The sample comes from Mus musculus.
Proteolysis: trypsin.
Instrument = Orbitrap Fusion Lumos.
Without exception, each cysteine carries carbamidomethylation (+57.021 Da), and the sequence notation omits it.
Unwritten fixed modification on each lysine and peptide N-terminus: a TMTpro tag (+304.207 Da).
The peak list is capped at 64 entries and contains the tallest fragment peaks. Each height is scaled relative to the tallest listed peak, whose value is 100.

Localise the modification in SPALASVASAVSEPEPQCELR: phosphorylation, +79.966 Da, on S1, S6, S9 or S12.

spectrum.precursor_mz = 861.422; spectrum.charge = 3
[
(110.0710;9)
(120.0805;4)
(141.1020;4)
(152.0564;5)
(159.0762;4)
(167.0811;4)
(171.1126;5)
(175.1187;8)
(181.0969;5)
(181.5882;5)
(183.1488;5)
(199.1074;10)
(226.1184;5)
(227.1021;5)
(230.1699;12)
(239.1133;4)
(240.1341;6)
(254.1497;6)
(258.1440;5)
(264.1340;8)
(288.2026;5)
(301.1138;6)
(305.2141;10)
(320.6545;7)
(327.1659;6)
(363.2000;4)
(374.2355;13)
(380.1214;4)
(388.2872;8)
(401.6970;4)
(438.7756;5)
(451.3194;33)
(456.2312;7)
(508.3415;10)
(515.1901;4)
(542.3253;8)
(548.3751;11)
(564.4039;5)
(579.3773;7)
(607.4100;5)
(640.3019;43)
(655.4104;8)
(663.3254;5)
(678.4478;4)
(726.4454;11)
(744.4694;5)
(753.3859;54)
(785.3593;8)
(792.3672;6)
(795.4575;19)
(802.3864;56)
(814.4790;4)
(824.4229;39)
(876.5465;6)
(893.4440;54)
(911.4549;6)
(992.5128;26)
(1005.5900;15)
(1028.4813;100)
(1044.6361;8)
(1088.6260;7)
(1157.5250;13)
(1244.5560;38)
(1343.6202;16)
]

Result: site S1, S[Phospho]PALASVASAVSEPEPQCELR. Localization to S1 is in line with b(3) at 640.3019, b(4) at 753.3859 and b(5) at 824.4229; localization to S6 is not. A fit to b(3) at 640.3019, b(4) at 753.3859 and b(5) at 824.4229 is obtained with S1 and not with S9. The modification must be on S1, not on S12, to fit b(3) at 640.3019, b(4) at 753.3859 and b(5) at 824.4229.

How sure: confident
Matched peaks:
int. AS	159.0762
int. VA	171.1126
y(1)	175.1187
int. EP-CO	199.1074
int. PQ	226.1184
int. EP	227.1021
int. ASV-H2O	240.1341
int. ASV	258.1440
y(2)	288.2026
tag ion	305.2141
y(6)++	401.6970
int. EPQC	515.1901
b(3)-H3PO4	542.3253
b(3)	640.3019
b(4)-H3PO4	655.4104
b(5)-H3PO4	726.4454
b(4)	753.3859
y(6)-NH3	785.3593
y(6)	802.3864
b(5)	824.4229
b(6)-H2O	893.4440
b(6)	911.4549
b(7)-H2O	992.5128
y(8)	1028.4813
y(9)	1157.5250
y(10)	1244.5560
y(11)	1343.6202